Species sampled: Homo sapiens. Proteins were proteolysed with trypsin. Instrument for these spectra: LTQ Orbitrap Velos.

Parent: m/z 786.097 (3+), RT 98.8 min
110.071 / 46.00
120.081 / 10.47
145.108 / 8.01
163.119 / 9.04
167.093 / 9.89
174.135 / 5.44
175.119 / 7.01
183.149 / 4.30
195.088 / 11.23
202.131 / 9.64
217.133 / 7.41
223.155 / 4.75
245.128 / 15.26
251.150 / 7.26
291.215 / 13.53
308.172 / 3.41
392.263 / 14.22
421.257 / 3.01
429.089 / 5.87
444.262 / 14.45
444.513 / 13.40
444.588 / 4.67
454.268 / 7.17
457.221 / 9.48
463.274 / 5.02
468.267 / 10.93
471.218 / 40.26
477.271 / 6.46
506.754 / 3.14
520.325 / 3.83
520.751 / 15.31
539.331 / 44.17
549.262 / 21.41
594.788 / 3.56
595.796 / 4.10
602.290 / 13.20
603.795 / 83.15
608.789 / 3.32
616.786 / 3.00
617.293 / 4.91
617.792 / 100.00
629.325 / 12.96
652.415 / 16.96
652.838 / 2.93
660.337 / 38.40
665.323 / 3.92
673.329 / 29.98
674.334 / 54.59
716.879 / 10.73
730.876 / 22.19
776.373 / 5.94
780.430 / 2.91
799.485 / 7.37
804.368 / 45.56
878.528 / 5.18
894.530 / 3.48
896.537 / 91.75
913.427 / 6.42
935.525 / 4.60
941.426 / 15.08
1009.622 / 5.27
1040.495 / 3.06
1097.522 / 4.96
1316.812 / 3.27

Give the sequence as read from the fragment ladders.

In neutral form, the 3+ precursor at m/z 786.097 has a mass of 2355.269 Da.

Start at 19.018 (water plus a proton) and follow the y series from the C-terminus:
y1 291.215: +272.197 = K(+144.10)
y2 392.263: +101.048 = T
y3 539.331: +147.068 = F
y4 652.415: +113.084 = L/I
y5 799.485: +147.070 = F
y6 896.537: +97.052 = P
y7 1009.622: +113.085 = L/I
Difference between MH+ and the last y ion: 1346.65 = residues left unassigned

Starting from a proton (1.007), the b series reads from the N-terminus:
b1 202.131: +201.124 = G with the terminal +144.10
b? 602.290: +400.159 = residues left unassigned
b? 673.329: +71.039 = A
b? 804.368: +131.039 = M
b? 941.426: +137.058 = H
b? 1040.495: +99.069 = V
b? 1097.522: +57.027 = G

The complement of y 1009.622 lies 250.14 from b 1097.522: a gap that could be H + L/I

That gives (+144.10)-G(400.159 Da)AMHVG(250.14 Da)LPFLFTK(+144.10); these steps do not settle the rest. L = Leu or Ile.

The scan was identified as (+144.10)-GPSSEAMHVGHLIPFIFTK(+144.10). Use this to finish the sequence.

Gap 400.159 -> PSSE (400.159)
Gap 250.14 -> HL (250.143)
Total: 2355.265 Da calculated, 2355.269 Da from the precursor.

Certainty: firm, 99%
Ions assigned: {"291.215": "y1", "392.263": "y2", "539.331": "y3", "652.415": "y4", "799.485": "y5", "896.537": "y6", "1009.622": "y7", "202.131": "b1", "602.290": "b5", "673.329": "b6", "804.368": "b7", "941.426": "b8", "471.218": "b8++", "1040.495": "b9", "520.751": "b9++", "1097.522": "b10", "549.262": "b10++", "617.792": "b11++", "674.334": "b12++", "730.876": "b13++", "878.528": "y6-H2O", "608.789": "b11-H2O++", "665.323": "b12-H2O++", "174.135": "a1", "776.373": "a7", "913.427": "a8", "167.093": "internal GH-CO", "195.088": "internal GH", "217.133": "internal PF-CO", "223.155": "internal HL-CO", "245.128": "internal PF", "251.150": "internal HL", "308.172": "internal GHL", "421.257": "internal GHLI", "110.071": "imm H", "120.081": "imm F", "145.108": "intact tag"}